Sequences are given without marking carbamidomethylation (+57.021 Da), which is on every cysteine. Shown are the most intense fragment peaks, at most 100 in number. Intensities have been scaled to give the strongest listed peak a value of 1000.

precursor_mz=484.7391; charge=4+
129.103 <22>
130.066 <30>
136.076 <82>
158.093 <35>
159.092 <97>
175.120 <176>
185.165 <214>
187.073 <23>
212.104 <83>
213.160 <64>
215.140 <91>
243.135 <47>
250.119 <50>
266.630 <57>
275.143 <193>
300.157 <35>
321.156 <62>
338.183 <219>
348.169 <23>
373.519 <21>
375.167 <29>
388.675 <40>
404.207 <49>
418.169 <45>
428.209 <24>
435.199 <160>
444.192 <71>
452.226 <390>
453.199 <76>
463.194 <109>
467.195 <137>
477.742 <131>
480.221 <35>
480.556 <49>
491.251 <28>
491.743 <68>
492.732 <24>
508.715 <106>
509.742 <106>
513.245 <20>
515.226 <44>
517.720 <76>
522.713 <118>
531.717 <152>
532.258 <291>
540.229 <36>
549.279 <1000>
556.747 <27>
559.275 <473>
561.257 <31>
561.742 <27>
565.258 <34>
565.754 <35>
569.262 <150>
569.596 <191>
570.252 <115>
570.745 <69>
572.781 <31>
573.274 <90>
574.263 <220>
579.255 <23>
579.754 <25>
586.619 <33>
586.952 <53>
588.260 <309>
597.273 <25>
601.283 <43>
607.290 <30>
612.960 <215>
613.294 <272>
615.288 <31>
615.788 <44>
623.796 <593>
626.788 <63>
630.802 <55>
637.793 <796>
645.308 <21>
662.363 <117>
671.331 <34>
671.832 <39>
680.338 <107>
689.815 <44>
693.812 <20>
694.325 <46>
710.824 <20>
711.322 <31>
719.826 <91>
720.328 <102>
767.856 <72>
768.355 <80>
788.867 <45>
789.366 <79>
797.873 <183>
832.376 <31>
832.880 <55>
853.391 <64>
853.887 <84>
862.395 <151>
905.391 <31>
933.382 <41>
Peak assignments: [(175.120, "y1 +R"), (338.183, "y2 +Y"), (452.226, "y3 +N"), (549.279, "y4 +P"), (275.143, "y4++"), (662.363, "y5 +L"), (570.252, "y8++ +FYE(ca)"), (626.788, "y9++ +I"), (719.826, "y10++ +W"), (797.873, "y12++ +GV"), (862.395, "y13++ +E"), (213.160, "b2 +VL"), (158.093, "y1-NH3"), (321.156, "y2-NH3"), (435.199, "y3-NH3"), (532.258, "y4-NH3"), (266.630, "y4-NH3++"), (710.824, "y10-H2O++"), (711.322, "y10-NH3++"), (788.867, "y12-H2O++"), (789.366, "y12-NH3++"), (853.391, "y13-H2O++"), (853.887, "y13-NH3++"), (185.165, "a2"), (300.157, "internal-LEG"), (375.167, "internal-PNY"), (136.076, "imm(Y)"), (159.092, "imm(W)"), (720.328, "y10++ M+1")]
Proposed sequence: VLEGVWIFYELPNYR and a calcium ion in place of two protons (+37.947 Da), position not fixed by the fragments
Certainty: 0.90
Lower-ranked matches: n/a
From protein: Gamma-crystallin S (CRYGS, P22914); Location: 132-146; Protein's organism: Homo sapiens; Precursor neutral mass: 1934.927 Da

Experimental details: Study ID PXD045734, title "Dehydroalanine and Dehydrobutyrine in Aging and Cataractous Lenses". Source organism: Homo sapiens. Sample conditions: material: lens fiber cells; extract: urea-insoluble fraction. enzyme=trypsin. Recorded with HCD fragmentation (instrument: Q Exactive).